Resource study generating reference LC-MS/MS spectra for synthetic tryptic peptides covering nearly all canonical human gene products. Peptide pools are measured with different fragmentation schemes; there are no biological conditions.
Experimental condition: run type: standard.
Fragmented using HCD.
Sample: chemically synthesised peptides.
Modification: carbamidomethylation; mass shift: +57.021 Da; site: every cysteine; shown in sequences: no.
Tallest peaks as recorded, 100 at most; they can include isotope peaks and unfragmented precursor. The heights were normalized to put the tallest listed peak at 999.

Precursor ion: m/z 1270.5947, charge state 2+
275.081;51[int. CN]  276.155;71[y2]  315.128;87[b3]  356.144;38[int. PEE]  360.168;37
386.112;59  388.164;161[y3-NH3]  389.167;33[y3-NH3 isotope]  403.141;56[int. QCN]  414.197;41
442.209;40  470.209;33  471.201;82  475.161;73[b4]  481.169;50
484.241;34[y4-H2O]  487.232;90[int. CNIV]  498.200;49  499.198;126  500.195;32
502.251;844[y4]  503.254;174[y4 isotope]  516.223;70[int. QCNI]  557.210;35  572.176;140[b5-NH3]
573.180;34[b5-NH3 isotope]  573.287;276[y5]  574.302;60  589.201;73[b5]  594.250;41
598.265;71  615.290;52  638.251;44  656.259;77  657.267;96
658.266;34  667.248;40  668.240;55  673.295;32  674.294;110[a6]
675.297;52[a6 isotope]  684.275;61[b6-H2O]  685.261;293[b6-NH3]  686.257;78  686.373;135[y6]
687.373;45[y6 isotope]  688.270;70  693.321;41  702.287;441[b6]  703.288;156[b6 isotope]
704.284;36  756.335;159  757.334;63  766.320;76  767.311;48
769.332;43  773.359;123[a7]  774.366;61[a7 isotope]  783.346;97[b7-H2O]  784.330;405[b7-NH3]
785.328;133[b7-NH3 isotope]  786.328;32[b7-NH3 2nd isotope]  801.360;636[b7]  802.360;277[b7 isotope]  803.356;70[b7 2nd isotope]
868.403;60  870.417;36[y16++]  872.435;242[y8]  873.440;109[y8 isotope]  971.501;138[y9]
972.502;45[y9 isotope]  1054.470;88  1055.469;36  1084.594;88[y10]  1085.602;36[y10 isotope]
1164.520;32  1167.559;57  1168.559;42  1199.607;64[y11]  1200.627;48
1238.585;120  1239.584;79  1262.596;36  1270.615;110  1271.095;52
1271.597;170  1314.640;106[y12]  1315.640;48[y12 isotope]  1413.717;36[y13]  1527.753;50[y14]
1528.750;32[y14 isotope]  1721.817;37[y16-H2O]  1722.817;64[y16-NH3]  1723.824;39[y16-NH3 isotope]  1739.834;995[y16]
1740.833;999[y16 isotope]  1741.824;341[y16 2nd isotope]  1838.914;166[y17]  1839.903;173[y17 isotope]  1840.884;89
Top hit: GEQCNIVPDNVDDIVADLAPEEK
Est. probability: 0.99
Alternative assignments: -
Elemental formula: C106H170N28O42S; Calculated mass: 2539.1748 Da; Precursor mass error: +0.0 ppm; Explained intensity: 77%; Bonds covered: 16 of 22; Observed mass: 2539.175 Da; Residues the ladder does not order: G1-Q3, P8-D9, A16-D17, P20-E21, E22-K23